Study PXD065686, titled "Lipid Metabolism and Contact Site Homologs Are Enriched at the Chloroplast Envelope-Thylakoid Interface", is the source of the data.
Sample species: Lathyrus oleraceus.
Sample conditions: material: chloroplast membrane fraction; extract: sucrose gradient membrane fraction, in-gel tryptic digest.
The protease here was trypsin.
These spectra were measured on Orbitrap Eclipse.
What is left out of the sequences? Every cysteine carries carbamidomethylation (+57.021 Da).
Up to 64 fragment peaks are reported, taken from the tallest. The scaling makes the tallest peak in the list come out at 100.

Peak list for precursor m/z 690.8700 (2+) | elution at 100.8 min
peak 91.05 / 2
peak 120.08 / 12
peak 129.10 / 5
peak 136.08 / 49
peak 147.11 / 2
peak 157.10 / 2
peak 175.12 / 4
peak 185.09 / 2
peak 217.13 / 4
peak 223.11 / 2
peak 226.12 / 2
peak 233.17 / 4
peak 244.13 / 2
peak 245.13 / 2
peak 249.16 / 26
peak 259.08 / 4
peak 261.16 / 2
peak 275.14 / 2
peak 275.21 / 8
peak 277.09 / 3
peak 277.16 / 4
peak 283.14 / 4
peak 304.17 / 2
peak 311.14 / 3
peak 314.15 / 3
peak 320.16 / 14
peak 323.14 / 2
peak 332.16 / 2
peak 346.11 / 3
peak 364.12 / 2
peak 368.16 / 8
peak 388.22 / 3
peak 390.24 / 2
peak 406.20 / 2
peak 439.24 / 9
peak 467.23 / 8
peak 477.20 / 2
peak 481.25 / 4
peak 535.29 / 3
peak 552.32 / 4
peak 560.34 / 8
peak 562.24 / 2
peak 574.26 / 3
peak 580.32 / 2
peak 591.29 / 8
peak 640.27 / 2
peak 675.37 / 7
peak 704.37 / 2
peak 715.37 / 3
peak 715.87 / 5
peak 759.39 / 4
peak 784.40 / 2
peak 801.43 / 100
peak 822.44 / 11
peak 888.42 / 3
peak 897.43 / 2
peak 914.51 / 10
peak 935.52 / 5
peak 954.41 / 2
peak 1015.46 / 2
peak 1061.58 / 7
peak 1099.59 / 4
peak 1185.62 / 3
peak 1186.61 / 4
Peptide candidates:
- VGYFIPLPGFDR, probability 0.99
Chemical formula: C68H97N15O16 | Theoretical neutral mass: 1379.7238 Da | Error: +1.2 ppm | Explained intensity: 63% | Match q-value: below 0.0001 | Source protein: Preprotein translocase subunit scy2 (KIW84_032227, A0A9D5AWC1) | Residues whose order the peaks leave open: V1-G2, P8-D11
Peak identities: F immonium = 120.08, a2 = 129.10, Y immonium = 136.08, b2 = 157.10, y1 = 175.12, internal-FI-CO = 233.17, internal-FI = 261.16, internal-YF-CO = 283.14, internal-YF = 311.14, b3 = 320.16, internal-GYF = 368.16, a4 = 439.24, b4 = 467.23, internal-GYFI = 481.25, a5 = 552.32, y5-NH3 = 574.26, b5 = 580.32, y5 = 591.29, y6 = 704.37, y7-NH3 = 784.40, y7 = 801.43, y8 = 914.51, y9 = 1061.58
Further peaks fit a co-eluting peptide: YIEM[Oxidation]SPFSYLFDGLDKK/3 at m/z 690.34, with y1 = 147.11, y2 = 275.21, b2 = 277.16, y3 = 390.24, b3 = 406.20, y5 = 560.34, b5 = 640.27, y6 = 675.37, y7 = 822.44, y8 = 935.52, y10 = 1185.62